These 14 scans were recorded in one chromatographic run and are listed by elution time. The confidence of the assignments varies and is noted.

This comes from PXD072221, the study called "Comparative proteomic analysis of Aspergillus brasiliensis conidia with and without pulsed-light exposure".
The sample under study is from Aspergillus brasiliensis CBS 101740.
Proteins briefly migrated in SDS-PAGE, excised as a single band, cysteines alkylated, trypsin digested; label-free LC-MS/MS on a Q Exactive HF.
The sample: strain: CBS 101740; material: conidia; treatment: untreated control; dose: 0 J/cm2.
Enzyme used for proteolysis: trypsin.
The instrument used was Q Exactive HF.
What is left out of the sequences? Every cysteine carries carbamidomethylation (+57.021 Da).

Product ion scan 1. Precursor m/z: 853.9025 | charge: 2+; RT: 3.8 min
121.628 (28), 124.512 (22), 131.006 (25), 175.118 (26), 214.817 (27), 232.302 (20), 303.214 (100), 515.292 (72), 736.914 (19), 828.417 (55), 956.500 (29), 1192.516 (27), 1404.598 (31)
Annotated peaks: 175.118 y1, 303.214 y2, 515.292 y4, 828.417 y7, 956.500 y8, 1192.516 b10, 1404.598 b12
Match: YSEQNEKPTDPDKR
How sure: 90%
Neutral mass: 1705.790 Da
Stretches of unproven order: Y1-E6, P8-D10, P11-D12

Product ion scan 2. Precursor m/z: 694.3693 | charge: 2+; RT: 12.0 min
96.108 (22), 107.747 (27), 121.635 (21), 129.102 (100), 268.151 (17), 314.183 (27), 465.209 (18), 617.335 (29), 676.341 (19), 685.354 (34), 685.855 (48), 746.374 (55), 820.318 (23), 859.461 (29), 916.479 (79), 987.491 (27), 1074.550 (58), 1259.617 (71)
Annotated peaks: 617.335 y6, 746.374 y7, 859.461 y8, 916.479 y9, 1074.550 y11, 1259.617 y13, 314.183 b3, 685.354 p-H2O(2+), 685.855 p-NH3(2+)
Match: KGQSAGLEQVGASR
How sure: 90%
Neutral mass: 1386.724 Da
Stretches of unproven order: G2-Q3, S4-A5, Q9-R14

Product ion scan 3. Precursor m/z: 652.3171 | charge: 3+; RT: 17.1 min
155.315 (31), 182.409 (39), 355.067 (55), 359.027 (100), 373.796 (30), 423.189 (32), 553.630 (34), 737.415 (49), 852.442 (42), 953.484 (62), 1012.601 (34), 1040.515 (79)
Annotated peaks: 737.415 y6, 852.442 y7, 953.484 y8, 1040.515 y9
Match: VGKGSDEGNASTDFDISKK
How sure: 60%
Also possible: something else, probability 40%
Neutral mass: 1953.929 Da

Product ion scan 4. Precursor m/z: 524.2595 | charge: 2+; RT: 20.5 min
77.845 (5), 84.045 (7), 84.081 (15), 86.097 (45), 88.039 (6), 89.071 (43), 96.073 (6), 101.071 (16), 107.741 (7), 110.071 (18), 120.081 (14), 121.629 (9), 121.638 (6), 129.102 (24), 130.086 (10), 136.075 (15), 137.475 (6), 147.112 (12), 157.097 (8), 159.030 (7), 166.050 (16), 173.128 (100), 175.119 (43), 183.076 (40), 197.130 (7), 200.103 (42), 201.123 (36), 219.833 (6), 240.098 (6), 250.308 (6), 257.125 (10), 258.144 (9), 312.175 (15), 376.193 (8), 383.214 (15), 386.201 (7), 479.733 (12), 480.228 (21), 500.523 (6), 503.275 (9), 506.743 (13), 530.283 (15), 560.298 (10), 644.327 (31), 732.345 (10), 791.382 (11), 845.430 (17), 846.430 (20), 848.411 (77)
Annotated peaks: 175.119 y1, 312.175 y2, 383.214 y3, 530.283 y4, 644.327 y5, 791.382 y6, 848.411 y7, 200.103 b2, 257.125 b3, 480.228 y8-NH3(2+), 183.076 b2-NH3, 240.098 b3-NH3, 84.045 imm(Q-NH3), 101.071 imm(Q), 110.071 imm(H), 120.081 imm(F)
Match: AQGFNFAHR
How sure: 99%
Neutral mass: 1046.504 Da
Stretches of unproven order: A1-Q2

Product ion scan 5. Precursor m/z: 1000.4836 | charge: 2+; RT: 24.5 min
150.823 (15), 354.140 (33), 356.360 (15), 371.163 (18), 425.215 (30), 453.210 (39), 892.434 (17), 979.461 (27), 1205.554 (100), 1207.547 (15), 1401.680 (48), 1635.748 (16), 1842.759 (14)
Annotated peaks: 892.434 y9, 979.461 y10, 1205.554 y12, 1401.680 y14, 371.163 b3, 354.140 b3-NH3, 453.210 b4-NH3
Match: QQNVEPVPESPSSSNSSVK
How sure: 90%
Neutral mass: 1998.953 Da
Stretches of unproven order: Q1-N3, V4-E5, P6-V7, P8-E9, P11-K19

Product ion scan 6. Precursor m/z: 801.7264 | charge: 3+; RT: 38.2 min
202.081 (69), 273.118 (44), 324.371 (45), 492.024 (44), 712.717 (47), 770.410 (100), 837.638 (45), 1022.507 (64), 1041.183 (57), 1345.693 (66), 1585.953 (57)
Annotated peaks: 770.410 y7, 1345.693 y12, 1022.507 y18(2+), 202.081 b2, 273.118 b3
Match: SNASPDVQCVYTTPIPEKGSPR
How sure: 60%
Also possible: something else, probability 40%
Neutral mass: 2402.157 Da

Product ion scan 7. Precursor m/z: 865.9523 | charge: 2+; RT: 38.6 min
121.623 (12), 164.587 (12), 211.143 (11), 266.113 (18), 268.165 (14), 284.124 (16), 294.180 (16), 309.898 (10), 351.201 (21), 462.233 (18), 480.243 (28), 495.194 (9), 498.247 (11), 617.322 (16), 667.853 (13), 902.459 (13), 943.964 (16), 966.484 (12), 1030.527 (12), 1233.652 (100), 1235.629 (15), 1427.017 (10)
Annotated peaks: 966.484 y8, 1233.652 y11, 617.322 y11(2+), 667.853 y12(2+), 284.124 b3, 498.247 b5, 266.113 b3-H2O, 480.243 b5-H2O, 211.143 internal PL, 268.165 internal GPL
Match: EGPLTPVAVYKDEQGK
How sure: 90%
Neutral mass: 1729.890 Da
Stretches of unproven order: E1-P3, P6-A8, V9-K16

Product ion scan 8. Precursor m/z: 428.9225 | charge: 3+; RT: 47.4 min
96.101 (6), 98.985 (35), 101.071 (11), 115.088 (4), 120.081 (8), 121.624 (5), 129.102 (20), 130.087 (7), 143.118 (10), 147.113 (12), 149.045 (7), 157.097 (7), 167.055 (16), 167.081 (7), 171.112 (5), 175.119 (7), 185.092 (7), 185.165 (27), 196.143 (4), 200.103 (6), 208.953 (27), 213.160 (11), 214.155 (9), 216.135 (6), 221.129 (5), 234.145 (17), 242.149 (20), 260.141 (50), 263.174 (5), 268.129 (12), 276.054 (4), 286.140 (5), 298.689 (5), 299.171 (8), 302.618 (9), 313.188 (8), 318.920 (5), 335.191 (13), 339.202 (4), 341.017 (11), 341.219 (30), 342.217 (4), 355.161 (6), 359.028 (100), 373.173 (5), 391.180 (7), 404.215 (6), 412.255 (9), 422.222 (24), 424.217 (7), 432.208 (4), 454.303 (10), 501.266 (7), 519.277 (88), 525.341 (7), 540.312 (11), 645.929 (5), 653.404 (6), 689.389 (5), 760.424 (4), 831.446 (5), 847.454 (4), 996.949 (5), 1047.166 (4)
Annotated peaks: 147.113 y1, 234.145 y2, 335.191 y3, 422.222 y4, 519.277 y5, 260.141 y5(2+), 689.389 y7, 760.424 y8, 831.446 y9, 213.160 b2, 341.219 b3, 454.303 b4, 525.341 b5, 653.404 b7, 129.102 y1-H2O, 130.087 y1-NH3, 216.135 y2-H2O, 404.215 y4-H2O, 501.266 y5-H2O, 185.165 a2, 143.118 internal GL-CO, 157.097 internal PS-CO, 167.081 internal PS-H2O, 171.112 internal GL, 185.092 internal PS, 200.103 internal AAG, 214.155 internal IQ-CO, 242.149 internal IQ, 268.129 internal PST-H2O, 286.140 internal PST, 313.188 internal QIA, 339.202 internal AGLP, 373.173 internal PSTS, 101.071 imm(Q)
Match: VIQIAAGLPSTSK
How sure: 99%
Neutral mass: 1283.746 Da
Stretches of unproven order: V1-I2

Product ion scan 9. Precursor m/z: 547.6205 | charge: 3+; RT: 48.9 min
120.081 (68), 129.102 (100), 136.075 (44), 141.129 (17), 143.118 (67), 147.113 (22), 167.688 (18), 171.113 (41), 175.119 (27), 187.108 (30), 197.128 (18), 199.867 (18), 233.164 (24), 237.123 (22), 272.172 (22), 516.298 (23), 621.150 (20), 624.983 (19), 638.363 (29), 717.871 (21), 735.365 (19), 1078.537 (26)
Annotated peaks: 175.119 y1, 272.172 y2, 516.298 y4, 1078.537 y9, 171.113 b2, 143.118 a2, 120.081 imm(F), 136.075 imm(Y)
Match: VATYKEFTANMLPR
How sure: 90%
Neutral mass: 1639.840 Da
Stretches of unproven order: V1-A2, T3-K5, E6-N10, M11-L12

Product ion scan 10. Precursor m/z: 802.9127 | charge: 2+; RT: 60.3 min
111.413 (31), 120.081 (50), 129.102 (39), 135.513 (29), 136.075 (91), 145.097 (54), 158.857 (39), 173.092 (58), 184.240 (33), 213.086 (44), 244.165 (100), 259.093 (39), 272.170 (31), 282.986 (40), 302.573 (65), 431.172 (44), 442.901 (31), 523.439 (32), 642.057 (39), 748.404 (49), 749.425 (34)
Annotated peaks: 244.165 y2, 173.092 b2, 431.172 b4, 129.102 y1-H2O, 145.097 a2, 136.075 imm(Y)
Match: TAEEIANQYDLLPK
How sure: 60%
Also possible: something else, probability 40%
Neutral mass: 1603.811 Da

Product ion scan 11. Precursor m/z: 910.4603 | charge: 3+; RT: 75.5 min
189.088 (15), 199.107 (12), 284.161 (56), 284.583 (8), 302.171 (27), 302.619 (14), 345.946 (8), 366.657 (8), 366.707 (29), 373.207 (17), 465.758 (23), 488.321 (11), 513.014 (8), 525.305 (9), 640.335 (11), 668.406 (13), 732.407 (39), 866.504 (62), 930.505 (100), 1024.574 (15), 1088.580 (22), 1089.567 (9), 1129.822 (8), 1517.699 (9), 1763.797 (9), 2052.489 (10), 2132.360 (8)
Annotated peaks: 488.321 y4, 732.407 y6, 366.707 y6(2+), 930.505 y8, 465.758 y8(2+), 1088.580 y10, 189.088 b2, 302.171 b3, 373.207 b4, 668.406 y6-CH4SO, 866.504 y8-CH4SO, 1024.574 y10-CH4SO, 284.161 b3-H2O, 199.107 internal TP, 525.305 internal PSVLQ, 640.335 internal PSVLQD
Match: TSIAPSVLQDSIENGEGTPTPM(+15.99)LSIR
How sure: 90%
Neutral mass: 2728.359 Da
Stretches of unproven order: T1-S2, P5-E16, G17-T18, P19-T20, P21-M22, L23-R26

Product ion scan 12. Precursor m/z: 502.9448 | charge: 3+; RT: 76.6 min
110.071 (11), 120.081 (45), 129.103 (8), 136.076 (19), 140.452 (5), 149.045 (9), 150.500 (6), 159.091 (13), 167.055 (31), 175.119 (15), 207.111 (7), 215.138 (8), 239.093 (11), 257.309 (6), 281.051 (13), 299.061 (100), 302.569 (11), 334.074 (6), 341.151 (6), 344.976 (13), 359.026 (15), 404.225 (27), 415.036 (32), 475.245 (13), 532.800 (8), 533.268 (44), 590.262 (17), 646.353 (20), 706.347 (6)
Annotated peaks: 175.119 y1, 404.225 y4, 533.268 y5, 646.353 y6, 215.138 b2, 136.076 imm(Y)
Match: LTGVYLDVLESAAR
How sure: 90%
Neutral mass: 1505.813 Da
Stretches of unproven order: L1-T2, G3-V8, S11-A13

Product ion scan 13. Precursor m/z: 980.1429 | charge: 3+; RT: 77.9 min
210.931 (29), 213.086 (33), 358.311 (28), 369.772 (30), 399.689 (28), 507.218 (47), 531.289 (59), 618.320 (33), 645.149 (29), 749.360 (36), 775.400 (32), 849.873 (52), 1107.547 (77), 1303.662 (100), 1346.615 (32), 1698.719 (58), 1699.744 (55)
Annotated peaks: 531.289 y4, 618.320 y5, 749.360 y6, 1107.547 y10, 1303.662 y12, 507.218 b4
Match: YNQTPTDGIQIQEM(+15.99)PVSSAIMSPWTK
How sure: 60%
Also possible: something else, probability 40%
Neutral mass: 2937.407 Da

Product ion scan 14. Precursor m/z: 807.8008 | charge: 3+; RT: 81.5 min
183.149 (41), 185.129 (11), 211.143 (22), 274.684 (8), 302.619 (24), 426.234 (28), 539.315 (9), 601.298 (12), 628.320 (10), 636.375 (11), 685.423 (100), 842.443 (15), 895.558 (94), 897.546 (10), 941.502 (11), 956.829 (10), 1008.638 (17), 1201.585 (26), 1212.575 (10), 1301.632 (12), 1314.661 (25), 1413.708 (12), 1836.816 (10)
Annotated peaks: 685.423 y6, 895.558 y8, 1008.638 y9, 185.129 b2, 1201.585 b11, 601.298 b11(2+), 1314.661 b12, 183.149 internal LP-CO, 211.143 internal LP, 426.234 internal PSLQ, 539.315 internal PSLQI
Match: IAWTNSLDKGDLVLPIPSLQIK
How sure: 90%
Neutral mass: 2420.381 Da
Stretches of unproven order: I1-A2, W3-D11, P15-I16, P17-K22